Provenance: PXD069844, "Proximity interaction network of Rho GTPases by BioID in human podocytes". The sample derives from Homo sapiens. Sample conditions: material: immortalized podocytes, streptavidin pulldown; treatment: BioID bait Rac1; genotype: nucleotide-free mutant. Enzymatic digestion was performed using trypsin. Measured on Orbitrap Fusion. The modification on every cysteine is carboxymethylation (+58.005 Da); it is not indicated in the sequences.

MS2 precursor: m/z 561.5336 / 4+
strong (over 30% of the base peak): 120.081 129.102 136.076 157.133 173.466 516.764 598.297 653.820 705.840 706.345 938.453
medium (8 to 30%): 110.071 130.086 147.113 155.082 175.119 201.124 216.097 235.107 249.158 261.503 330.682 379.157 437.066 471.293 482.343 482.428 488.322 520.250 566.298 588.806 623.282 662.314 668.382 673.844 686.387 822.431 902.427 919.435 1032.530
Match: KTQLQSFSQYIENRPEM(ox)K [99%]
Formula: C97H155N27O32S | Calculated mass: 2242.1052 Da | Precursor mass error: +0.0 ppm | Intensity explained: 66% | Bond coverage: 9 of 17 | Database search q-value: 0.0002 | From protein: EH domain-binding protein 1 (EHBP1, Q8NDI1) | Neutral mass: 2242.105 Da
Identified fragments:
Imm-F: 120.081
y1-H2O: 129.102
y9²⁺: 598.297
y11²⁺ 13C: 706.345
y11²⁺: 705.840
Imm-Y: 136.076
y10-NH3²⁺: 653.820
y8²⁺: 516.764
b6: 686.387
y7: 919.435
internal-SF: 235.107
b6-H2O: 668.382
y10²⁺: 662.314
b4: 471.293
y9-CH4SO²⁺: 566.298
internal-QS: 216.097
y1: 147.113
y11-CH4SO²⁺: 673.844
y8: 1032.530
y4: 520.250
y1-NH3: 130.086